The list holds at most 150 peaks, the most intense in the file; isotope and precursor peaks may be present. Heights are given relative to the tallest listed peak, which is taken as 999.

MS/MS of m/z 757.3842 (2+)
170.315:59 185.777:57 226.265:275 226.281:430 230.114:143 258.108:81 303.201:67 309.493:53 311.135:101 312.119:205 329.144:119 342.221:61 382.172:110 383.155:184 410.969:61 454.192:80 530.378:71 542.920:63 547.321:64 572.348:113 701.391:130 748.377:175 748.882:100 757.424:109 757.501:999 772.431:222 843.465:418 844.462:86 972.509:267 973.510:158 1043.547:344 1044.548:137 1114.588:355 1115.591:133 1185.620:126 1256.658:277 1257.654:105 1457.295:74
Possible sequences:
1) QEAAAAEAAEALAAAR [very strong, 99%]
Mods: none
Backbone bonds with an ion: 9 of 15
Peak annotations: 230.11 (a2), 258.11 (b2), 311.14 (b3-H2O), 312.12 (b3-NH3), 329.14 (b3), 382.17 (b4-H2O), 383.16 (b4-NH3), 454.19 (b5-NH3), 572.35 (y6), 701.39 (y7), 748.38 (p-H2O²⁺), 748.88 (p-H2O²⁺ M+1), 772.43 (y8), 843.47 (y9), 844.46 (y9 M+1), 972.51 (y10), 973.51 (y10 M+1), 1043.55 (y11), 1044.55 (y11 M+1), 1114.59 (y12), 1115.59 (y12 M+1), 1185.62 (y13), 1256.66 (y14), 1257.65 (y14 M+1)

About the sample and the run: Species listed for the study: Synechocystis sp. PCC 6803 and Chlamydomonas reinhardtii. Sample details: extract: co-immunoprecipitation eluate, in-gel trypsin digest. The enzyme used for digestion was trypsin. Fragmentation by HCD.